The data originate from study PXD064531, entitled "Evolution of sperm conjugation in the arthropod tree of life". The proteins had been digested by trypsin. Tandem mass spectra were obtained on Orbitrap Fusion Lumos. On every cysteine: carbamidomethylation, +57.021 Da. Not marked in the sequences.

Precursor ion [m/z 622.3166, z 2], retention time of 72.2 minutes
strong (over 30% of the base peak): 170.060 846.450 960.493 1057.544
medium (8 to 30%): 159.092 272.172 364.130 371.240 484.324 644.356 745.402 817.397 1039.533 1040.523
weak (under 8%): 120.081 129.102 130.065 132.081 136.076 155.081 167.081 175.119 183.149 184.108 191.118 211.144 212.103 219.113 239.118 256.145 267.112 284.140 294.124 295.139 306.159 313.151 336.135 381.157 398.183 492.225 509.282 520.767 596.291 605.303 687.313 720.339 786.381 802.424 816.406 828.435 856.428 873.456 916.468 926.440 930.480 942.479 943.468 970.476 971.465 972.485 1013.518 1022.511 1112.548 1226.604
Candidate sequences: {"WPNTTCLVPR": "secure"}
Intensity explained: 70% | Source protein: Uncharacterized protein (g.23122, A0A1B6FGV6) | Position in protein: 14-23 | Residues the ladder does not order: none
Fragment ions: y9 at 1057.544 | y8 at 960.493 | y7 at 846.450 | y6 at 745.402 | y2 at 272.172 | y5 at 644.356 | W immonium at 159.092 | y9-H2O at 1039.533 | y4 at 484.324 | y3 at 371.240 | y9-NH3 at 1040.523 | int(PN) at 212.103 | y8-NH3 at 943.468 | y1 at 175.119 | y8-H2O at 942.479 | a2 at 256.145 | b2 at 284.140 | y9-NH3++ at 520.767 | y7-H2O at 828.435 | int(PNTTCL) at 687.313 | b3-NH3 at 381.157 | int(PN-CO) at 184.108 | b3 at 398.183
Likely also present: ASGPLPNLGEMR [z=2] - y2 at 306.159 | b4 at 313.151 | y4 at 492.225 | y5 at 605.303 | y7 at 816.406